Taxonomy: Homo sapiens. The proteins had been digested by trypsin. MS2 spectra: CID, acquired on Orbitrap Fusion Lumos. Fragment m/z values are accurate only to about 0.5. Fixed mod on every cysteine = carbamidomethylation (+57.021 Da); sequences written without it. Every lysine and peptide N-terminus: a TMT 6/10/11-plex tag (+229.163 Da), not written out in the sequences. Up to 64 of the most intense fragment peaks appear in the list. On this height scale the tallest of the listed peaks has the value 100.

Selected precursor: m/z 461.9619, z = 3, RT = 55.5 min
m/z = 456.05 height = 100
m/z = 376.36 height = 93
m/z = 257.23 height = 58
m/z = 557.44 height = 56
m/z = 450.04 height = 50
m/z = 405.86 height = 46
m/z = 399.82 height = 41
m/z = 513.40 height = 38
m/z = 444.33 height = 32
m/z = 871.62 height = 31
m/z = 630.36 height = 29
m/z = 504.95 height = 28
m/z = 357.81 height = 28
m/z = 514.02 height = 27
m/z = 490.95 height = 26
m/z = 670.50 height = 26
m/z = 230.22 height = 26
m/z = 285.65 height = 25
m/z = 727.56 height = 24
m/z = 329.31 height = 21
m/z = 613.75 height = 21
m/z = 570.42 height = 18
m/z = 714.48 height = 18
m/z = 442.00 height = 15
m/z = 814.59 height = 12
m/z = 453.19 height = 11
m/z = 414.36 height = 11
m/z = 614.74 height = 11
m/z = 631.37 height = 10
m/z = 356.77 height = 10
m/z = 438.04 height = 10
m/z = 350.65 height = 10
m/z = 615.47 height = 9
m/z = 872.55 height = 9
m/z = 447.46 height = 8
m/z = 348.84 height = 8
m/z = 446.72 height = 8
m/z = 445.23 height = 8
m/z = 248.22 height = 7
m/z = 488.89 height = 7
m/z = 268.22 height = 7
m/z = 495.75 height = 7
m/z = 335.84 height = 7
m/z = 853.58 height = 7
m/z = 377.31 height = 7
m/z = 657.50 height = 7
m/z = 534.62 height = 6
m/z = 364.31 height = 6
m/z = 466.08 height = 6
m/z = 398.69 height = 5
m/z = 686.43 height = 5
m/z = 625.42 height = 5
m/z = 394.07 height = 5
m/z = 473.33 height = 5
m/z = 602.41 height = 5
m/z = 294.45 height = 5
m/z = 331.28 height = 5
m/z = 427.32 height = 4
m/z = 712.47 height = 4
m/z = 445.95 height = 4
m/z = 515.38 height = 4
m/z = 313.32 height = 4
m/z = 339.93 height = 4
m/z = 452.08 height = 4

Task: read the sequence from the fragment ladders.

Precursor at m/z 461.9619 and 3+, hence neutral mass 1382.864 Da.

For the y series, read from the C-terminus and start from water plus a proton (19.018):
y1 376.36: +357.34 = K(+229.16)
y2 513.40: +137.04 = H
y3 570.42: +57.02 = G
y4 657.50: +87.08 = S
y5 714.48: +56.98 = G
MH+ exceeds the last y ion by 669.39, corresponding to a gap of unknown composition

b series, N-terminal residue first, counted from a proton (1.007):
b1 331.28: +330.27 = T with the terminal +229.16
b2 444.33: +113.05 = L/I
b3 557.44: +113.11 = L/I
b4 670.50: +113.06 = L/I
b5 727.56: +57.06 = G
b6 814.59: +87.03 = S
b7 871.62: +57.03 = G
Final b -> MH+ less water: 494.24 = a gap (could be H + K(+229.16), in either order)

Peptide: TIILGSGHK | calculated mass: 1382.865 Da. The mass differences alone cannot distinguish L from I.

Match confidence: 0.99
Peak identities: p-H2O+++ 456.05, y1 376.36, y2++ 257.23, b3 557.44, y2 513.40, b2 444.33, b7 871.62, b8++ 504.95, y5++ 357.81, b4 670.50, b5 727.56, y4++ 329.31, y3 570.42, y5 714.48, b6 814.59, y6++ 414.36, b7 isotope 872.55, b2 isotope 445.23, b4++ 335.84, b7-H2O 853.58, y1 isotope 377.31, y4 657.50, b5++ 364.31, b1 331.28